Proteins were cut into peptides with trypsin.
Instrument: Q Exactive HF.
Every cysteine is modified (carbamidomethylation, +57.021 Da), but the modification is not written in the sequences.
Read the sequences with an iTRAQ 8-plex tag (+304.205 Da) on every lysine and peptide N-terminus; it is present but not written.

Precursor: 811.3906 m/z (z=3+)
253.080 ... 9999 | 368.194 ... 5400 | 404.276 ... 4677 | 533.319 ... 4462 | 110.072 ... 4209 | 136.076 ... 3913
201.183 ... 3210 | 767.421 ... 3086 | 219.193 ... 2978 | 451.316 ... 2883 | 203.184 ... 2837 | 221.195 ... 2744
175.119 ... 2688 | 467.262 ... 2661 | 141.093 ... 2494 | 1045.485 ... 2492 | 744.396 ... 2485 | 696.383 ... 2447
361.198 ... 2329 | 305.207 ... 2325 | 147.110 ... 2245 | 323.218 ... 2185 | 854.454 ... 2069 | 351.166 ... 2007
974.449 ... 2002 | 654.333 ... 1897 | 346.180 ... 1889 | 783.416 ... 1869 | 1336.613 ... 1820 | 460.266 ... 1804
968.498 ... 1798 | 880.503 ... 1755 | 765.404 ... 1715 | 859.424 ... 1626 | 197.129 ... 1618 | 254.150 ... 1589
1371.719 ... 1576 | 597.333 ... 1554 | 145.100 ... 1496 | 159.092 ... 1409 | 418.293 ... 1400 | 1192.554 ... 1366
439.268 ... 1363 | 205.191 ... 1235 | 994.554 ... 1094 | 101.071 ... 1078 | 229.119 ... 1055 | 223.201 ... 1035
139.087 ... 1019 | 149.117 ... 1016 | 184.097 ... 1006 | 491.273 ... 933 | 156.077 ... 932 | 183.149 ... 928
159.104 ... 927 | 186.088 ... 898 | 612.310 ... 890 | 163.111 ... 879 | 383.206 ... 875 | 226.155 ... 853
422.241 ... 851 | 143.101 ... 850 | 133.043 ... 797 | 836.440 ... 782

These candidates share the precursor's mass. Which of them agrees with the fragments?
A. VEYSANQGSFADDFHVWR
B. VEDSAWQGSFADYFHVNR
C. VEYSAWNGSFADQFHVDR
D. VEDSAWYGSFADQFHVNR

VEYSANQGSFADDFHVWR, choice A.

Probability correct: 0.99
Peak annotations:
y1: 175.119
y2: 361.198
y3: 460.266
y4: 597.333
y5: 744.396
y6: 859.424
y7: 974.449
y8: 1045.485
y9: 1192.554
y11: 1336.613
b1: 404.276
b2: 533.319
b3: 696.383
b4: 783.416
b5: 854.454
b6: 968.498
b4-H2O: 765.404
b5-H2O: 836.440
imm Q: 101.071
imm H: 110.072
imm Y: 136.076
imm W: 159.092